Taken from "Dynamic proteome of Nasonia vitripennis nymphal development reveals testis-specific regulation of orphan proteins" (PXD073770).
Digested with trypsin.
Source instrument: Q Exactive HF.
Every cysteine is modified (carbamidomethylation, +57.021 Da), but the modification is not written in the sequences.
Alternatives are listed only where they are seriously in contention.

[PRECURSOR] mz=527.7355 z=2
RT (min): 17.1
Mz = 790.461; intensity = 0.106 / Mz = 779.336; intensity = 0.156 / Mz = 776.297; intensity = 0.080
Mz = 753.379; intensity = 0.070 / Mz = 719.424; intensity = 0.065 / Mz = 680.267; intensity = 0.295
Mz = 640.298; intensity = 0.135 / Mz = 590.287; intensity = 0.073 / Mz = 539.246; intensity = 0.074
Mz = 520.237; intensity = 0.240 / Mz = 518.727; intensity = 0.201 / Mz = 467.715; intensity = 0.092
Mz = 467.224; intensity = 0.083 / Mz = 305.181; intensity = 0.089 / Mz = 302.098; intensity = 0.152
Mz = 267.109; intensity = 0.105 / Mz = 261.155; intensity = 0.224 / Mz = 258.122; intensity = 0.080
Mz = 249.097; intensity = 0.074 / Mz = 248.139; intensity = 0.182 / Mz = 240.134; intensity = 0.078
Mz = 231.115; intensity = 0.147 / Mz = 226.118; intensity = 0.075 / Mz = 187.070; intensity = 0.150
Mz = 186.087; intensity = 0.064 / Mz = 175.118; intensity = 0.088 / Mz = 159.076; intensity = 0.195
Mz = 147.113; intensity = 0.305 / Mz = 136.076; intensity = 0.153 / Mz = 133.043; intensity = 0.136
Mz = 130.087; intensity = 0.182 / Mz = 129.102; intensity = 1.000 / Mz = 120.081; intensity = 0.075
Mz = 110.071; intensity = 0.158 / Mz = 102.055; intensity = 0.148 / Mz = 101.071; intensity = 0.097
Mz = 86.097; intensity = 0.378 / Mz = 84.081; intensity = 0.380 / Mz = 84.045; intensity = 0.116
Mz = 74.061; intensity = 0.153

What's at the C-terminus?
Lysine, i.e. K.

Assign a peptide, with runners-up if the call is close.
{"QFVCGSDNK": 0.99}

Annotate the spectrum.
147.113 is y1, 261.155 is y2, 520.237 is y5, 680.267 is y6, 779.336 is y7, 129.102 is y1-H2O, 130.087 is y1-NH3, 258.122 is b2-H2O, 776.297 is b7-H2O, 101.071 is a1, 248.139 is a2, 518.727 is prec-H2O++, 84.045 is imm Q-NH3, 84.081 is imm K-NH3, 120.081 is imm F, 133.043 is imm C(cam)

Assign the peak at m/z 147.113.
Assignment for m/z 147.113: y1, i.e. the last residue (K), charge 1+.

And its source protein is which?
Kazal-like domain-containing protein (100118593, A0A7M7HE12), residues 398 to 406.